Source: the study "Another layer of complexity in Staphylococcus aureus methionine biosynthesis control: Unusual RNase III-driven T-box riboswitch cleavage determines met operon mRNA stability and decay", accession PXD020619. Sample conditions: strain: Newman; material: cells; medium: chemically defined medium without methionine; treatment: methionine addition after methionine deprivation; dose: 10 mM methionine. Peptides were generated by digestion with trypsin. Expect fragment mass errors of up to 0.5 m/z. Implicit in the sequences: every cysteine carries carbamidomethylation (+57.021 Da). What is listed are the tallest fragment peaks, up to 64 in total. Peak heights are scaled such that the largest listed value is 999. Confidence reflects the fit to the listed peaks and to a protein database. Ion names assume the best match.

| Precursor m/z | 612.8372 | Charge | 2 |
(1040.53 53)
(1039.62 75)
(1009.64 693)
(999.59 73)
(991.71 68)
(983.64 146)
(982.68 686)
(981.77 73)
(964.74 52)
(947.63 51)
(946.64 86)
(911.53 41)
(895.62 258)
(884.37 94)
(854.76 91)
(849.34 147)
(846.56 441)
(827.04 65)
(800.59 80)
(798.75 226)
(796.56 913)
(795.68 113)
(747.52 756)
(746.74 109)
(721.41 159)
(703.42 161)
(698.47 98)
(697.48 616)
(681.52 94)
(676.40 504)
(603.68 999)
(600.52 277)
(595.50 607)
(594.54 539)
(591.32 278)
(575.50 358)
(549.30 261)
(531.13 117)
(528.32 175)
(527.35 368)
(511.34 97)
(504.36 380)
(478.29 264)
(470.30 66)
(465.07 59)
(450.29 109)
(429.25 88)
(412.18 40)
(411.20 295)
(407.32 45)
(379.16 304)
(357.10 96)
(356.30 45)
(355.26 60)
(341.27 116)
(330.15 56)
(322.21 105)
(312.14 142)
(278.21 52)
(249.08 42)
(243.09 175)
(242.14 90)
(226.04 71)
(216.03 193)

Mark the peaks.
226.04 -> b2-17; 242.14 -> y2; 243.09 -> b2; 312.14 -> b3-18; 330.15 -> b3; 341.27 -> y3; 411.20 -> b4-18; 429.25 -> b4; 470.30 -> y4; 511.34 -> b5-17; 527.35 -> y5; 528.32 -> b5; 603.68 -> prec-18^2+; 681.52 -> b7-17; 697.48 -> y7; 698.47 -> b7; 796.56 -> y8; 895.62 -> y9; 964.74 -> y10-18; 982.68 -> y10; 983.64 -> b10

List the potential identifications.
1) NQSVVGIGEVSK[+8.0142] (confident, 99%)

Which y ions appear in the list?
y2, y3, y4, y5, y7, y8, y9 and y10.

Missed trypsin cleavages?
Count: 0.